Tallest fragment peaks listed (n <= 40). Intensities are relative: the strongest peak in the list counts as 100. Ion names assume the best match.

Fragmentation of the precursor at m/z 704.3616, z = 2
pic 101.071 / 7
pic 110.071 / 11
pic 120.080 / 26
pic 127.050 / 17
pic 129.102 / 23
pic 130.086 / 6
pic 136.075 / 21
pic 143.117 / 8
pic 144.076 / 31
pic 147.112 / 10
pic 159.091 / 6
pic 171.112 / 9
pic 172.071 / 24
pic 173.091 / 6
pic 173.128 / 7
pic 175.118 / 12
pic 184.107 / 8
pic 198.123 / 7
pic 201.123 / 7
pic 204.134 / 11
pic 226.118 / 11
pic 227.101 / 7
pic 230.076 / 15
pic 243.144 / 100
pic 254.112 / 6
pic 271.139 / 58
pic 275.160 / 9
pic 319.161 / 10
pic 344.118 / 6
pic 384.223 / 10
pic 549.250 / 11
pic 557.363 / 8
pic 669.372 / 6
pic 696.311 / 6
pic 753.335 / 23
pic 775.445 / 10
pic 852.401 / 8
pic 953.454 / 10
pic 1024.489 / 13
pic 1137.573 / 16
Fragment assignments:
m/z 120.080: imm F
m/z 129.102: y1-H2O
m/z 130.086: y1-NH3
m/z 144.076: a1
m/z 147.112: y1
m/z 172.071: b1
m/z 173.091: int(AT)
m/z 173.128: int(TV-CO)
m/z 201.123: int(TV)
m/z 204.134: y2
m/z 243.144: a2
m/z 254.112: b2-NH3
m/z 271.139: b2
m/z 319.161: y3
m/z 384.223: b3
m/z 549.250: y5
m/z 696.311: y6
m/z 753.335: y7
m/z 852.401: y8
m/z 953.454: y9
m/z 1024.489: y10
m/z 1137.573: y11
Best hit: [Carbamidomethyl]-NVLATVGFTEDGK 0.85
PTMs: carbamidomethylation on the N-terminus | Calculated mass: 1406.7042 Da | Error: +3.2 ppm | Explained intensity: 70% | Bond coverage: 11 of 12 | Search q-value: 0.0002 | Taxon: Phaeodactylum tricornutum | Order not fixed by the main ion series: T9-E10

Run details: Sample from Phaeodactylum tricornutum. Conditions of this sample: material: cells. Digested with trypsin. Mass spectrometer: Q Exactive Plus.